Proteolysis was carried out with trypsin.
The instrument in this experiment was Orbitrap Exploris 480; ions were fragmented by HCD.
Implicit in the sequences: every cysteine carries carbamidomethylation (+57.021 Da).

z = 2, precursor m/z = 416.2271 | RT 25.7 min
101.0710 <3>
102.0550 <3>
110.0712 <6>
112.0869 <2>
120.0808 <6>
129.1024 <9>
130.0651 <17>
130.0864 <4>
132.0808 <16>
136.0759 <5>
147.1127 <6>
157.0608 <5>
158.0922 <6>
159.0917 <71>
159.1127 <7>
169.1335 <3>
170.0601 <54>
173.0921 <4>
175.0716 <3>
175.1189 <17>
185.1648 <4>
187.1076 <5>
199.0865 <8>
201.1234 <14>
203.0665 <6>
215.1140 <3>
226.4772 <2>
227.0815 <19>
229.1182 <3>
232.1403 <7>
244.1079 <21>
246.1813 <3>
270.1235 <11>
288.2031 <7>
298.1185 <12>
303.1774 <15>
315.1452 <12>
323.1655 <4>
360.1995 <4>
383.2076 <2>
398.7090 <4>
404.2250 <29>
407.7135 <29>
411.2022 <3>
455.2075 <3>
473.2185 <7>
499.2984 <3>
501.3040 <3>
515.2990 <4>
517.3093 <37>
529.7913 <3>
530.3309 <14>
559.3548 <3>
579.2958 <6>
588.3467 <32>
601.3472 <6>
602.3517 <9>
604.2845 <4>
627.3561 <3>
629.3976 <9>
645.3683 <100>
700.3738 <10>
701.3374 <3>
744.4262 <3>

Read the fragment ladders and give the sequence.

The 2+ precursor at m/z 416.2271 corresponds to a neutral mass of 830.440 Da.

The y ions, taken from the C-terminus, build up from water plus a proton (19.018):
y1 175.1189: +156.1011 = R
y2 232.1403: +57.0214 = G
y3 303.1774: +71.0371 = A
y4 404.2250: +101.0476 = T
y5 517.3093: +113.0843 = L/I
y6 588.3467: +71.0374 = A
y7 645.3683: +57.0216 = G
From the last y ion to the whole peptide (MH+): 186.08 = W

With a proton (1.007) as the starting point, the b ladder from the N-terminus reads:
b2 244.1079: +243.1006 = maybe D + Q, or E + N, or G + W; order not shown
b3 315.1452: +71.0373 = A

It matches WGALTAGR, which is 830.440 Da by calculation. Note that the steps do not separate L from I.

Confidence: very high
Annotation:
| m/z | ion |
|---|---|
| 112.0869 | immonium R-17 |
| 158.0922 | y1-17 |
| 159.0917 | immonium W |
| 173.0921 | internal TA |
| 175.1189 | y1 |
| 215.1140 | y2-17 |
| 232.1403 | y2 |
| 244.1079 | b2 |
| 303.1774 | y3 |
| 315.1452 | b3 |
| 404.2250 | y4 |
| 407.7135 | prec-17^2 |
| 499.2984 | y5-18 |
| 517.3093 | y5 |
| 588.3467 | y6 |
| 627.3561 | y7-18 |
| 645.3683 | y7 |